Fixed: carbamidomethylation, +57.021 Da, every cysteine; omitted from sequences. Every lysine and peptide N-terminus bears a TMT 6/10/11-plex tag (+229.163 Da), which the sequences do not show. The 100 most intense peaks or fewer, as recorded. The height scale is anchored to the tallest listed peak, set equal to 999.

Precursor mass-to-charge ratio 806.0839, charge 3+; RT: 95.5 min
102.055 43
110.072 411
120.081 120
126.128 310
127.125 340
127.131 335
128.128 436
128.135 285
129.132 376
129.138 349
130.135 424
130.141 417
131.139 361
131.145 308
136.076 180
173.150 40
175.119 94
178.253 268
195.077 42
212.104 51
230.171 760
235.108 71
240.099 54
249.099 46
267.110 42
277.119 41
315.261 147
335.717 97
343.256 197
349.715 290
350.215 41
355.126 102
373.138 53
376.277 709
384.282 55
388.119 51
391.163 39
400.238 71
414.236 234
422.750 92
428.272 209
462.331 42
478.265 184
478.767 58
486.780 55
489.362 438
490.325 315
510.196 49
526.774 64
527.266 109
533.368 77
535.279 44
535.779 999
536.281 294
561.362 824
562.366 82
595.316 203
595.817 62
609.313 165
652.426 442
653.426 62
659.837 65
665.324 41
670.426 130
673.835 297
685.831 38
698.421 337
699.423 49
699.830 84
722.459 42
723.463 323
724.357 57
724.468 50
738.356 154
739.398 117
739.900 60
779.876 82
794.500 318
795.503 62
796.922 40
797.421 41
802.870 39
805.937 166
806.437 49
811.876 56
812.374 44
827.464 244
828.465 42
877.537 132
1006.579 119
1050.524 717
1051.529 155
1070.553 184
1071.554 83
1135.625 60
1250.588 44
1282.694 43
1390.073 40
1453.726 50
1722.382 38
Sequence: IFAHEQDFEEM(ox)AAYLK 99%
Modified residues: oxidation on M11
Molecular formula: C105[13C]8H168N22[15N]2O32S
Mass error: +4.6 ppm
Matched intensity: 81%
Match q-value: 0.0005
Protein: Peptidase U32 (Dhaf_3558, B8FQB5)
Residues: 74-89
Protein's organism: Desulfitobacterium hafniense
Neutral mass: 2415.230 Da
Peptide ends: one end was not made by the enzyme
Order not fixed by the main ion series: none
Fragment assignments:
| m/z | ion |
|---|---|
| 535.779 | b7^2 |
| 561.362 | b3 |
| 230.171 | tag ion |
| 376.277 | y1 |
| 652.426 | y3 |
| 489.362 | y2 |
| 128.128 | reporter ion |
| 130.135 | reporter ion |
| 130.141 | reporter ion |
| 110.072 | immonium H |
| 129.132 | reporter ion |
| 131.139 | reporter ion |
| 129.138 | reporter ion |
| 127.125 | reporter ion |
| 698.421 | b4 |
| 127.131 | reporter ion |
| 723.463 | y4 |
| 794.500 | y5 |
| 490.325 | b2 |
| 126.128 | reporter ion |
| 131.145 | reporter ion |
| 673.835 | b9^2 |
| 536.281 | b7^2 13C |
| 349.715 | b4^2 |
| 128.135 | reporter ion |
| 827.464 | b5 |
| 414.236 | b5^2 |
| 343.256 | b1 |
| 478.265 | b6^2 |
| 1070.553 | b7 |
| 136.076 | immonium Y |
| 609.313 | b8^2 |
| 738.356 | b10^2 |
| 315.261 | a1 |
| 877.537 | y6-CH4SO |
| 670.426 | a4 |
| 120.081 | immonium F |
| 1006.579 | y7-CH4SO |
| 527.266 | b7-NH3^2 |
| 355.126 | EQD-H2O internal |
| 1071.554 | b7 13C |
| 562.366 | b3 13C |
| 533.368 | a3 |
| 235.108 | AY internal |
| 526.774 | b7-H2O^2 |
| 653.426 | y3 13C |
| 795.503 | y5 13C |
| 1135.625 | y8-CH4SO |
| 478.767 | b6^2 13C |
| 811.876 | b11^2 |
| 373.138 | EQD internal |
| 724.468 | y4 13C |
| 699.423 | b4 13C |
| 510.196 | HEQD internal |
| 249.099 | HE-H2O internal |
| 812.374 | b11^2 13C |
| 1282.694 | y9-CH4SO |
| 102.055 | immonium E |
| 828.465 | b5 13C |
| 267.110 | HE internal |
| 462.331 | a2 |
| 350.215 | b4^2 13C |
| 277.119 | FE internal |
| 665.324 | b9-NH3^2 |
| 391.163 | QDF internal |
| 802.870 | b11-H2O^2 |

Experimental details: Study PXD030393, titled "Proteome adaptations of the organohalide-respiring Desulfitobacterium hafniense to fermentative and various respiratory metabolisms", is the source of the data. The sample was sourced from Desulfitobacterium hafniense DCB-2. Conditions of this sample: strain: DCB-2; material: cells; extract: OFF-Gel peptide fraction; fraction: 02. Enzyme used for proteolysis: trypsin. The spectra come from Orbitrap Fusion Lumos, and fragmentation was by HCD.